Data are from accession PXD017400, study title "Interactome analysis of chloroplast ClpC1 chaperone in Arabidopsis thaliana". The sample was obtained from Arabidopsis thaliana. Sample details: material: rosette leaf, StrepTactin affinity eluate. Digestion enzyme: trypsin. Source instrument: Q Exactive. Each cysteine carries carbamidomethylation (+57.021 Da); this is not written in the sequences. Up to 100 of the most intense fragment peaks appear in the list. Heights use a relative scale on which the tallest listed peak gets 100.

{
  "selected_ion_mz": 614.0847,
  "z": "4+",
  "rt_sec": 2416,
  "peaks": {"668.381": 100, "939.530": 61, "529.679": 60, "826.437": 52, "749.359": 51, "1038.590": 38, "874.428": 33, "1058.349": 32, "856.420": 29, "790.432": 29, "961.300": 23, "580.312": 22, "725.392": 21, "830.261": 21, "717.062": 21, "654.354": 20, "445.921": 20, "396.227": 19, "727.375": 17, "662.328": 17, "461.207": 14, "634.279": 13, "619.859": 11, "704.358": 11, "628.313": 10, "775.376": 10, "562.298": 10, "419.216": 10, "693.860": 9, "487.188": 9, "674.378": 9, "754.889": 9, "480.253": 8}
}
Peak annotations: 654.35 is y6, 725.39 is y7 +A, 826.44 is y8 +T, 939.53 is y9 +L, 1038.59 is y10 +V, 619.86 is y12²⁺ +SL, 668.38 is y13²⁺ +P, 445.92 is y13³⁺, 790.43 is y15²⁺ +PF, 874.43 is b8, 396.23 is b4-H2O, 580.31 is b6-H2O, 727.38 is b7-H2O, 856.42 is b8-H2O
First choice: EGKVPSFEPFPSLVLTAHGIEAK
Probability correct: 0.90
Mass error: +3.9 ppm | Intensity explained: 58% | Bonds covered: 8 of 22 | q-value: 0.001 | Residues whose order the peaks leave open: E1-E8, P9-F10, S12-L13, H18-K23